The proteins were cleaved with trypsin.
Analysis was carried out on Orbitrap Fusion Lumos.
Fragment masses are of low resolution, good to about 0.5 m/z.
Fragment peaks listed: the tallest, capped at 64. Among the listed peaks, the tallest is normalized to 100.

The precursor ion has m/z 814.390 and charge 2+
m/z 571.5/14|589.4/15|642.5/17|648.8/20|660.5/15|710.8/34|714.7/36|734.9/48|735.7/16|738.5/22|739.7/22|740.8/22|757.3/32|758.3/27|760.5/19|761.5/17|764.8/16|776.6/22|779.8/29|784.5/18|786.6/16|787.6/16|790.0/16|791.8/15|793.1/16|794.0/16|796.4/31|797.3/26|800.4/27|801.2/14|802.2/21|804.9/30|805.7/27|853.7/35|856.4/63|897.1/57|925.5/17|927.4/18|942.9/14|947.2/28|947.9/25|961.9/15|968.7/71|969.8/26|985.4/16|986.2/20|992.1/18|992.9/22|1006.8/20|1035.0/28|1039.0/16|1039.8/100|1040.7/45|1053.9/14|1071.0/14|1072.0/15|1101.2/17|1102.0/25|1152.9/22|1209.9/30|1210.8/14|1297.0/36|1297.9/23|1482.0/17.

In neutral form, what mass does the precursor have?
1626.765 Da, which is the difference m/z − 1.00728 multiplied by 2.

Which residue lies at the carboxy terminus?
K, lysine.

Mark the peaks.
738.5: y6, 853.7: y7, 968.7: y8, 1039.8: y9, 1152.9: y10, 1209.9: y11, 1297.0: y12, 714.7: y13^2, 589.4: b6, 660.5: b7, 571.5: b6-H2O, 642.5: b7-H2O, 1482.0: b14 or y14-NH3, 969.8: y8 13C, 1040.7: y9 13C, 1210.8: y11 13C, 1297.9: y12 13C

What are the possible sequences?
EAMSGLADDFLM[Oxidation]LAK, firm

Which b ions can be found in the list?
b6 and b7.